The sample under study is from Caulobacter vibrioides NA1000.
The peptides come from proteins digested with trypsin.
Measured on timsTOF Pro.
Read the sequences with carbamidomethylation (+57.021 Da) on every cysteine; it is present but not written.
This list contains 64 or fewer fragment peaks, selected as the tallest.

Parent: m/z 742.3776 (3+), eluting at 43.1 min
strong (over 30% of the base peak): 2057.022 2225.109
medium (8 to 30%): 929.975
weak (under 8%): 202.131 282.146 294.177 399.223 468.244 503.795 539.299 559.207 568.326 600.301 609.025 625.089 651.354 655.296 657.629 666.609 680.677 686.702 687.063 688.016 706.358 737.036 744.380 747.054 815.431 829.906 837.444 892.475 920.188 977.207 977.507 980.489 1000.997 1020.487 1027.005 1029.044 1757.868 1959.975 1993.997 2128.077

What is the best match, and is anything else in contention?
PAPTTVFTSMDGKPTTLADFK 99%

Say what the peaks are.
  294.18 y2 +FK
  892.48 y8
  539.30 y10²⁺ +GK
  829.91 y15²⁺
  1757.87 y16 +V
  929.98 y17²⁺ +T
  1959.98 y18 +T
  980.49 y18²⁺
  2057.02 y19 +P
  2128.08 y20 +A
  468.24 b5
  815.43 b8 +VFT
  2225.11 p
  399.22 PTTV internal

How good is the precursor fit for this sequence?
Calculated m/z 742.3768 implies an error of +1.1 ppm.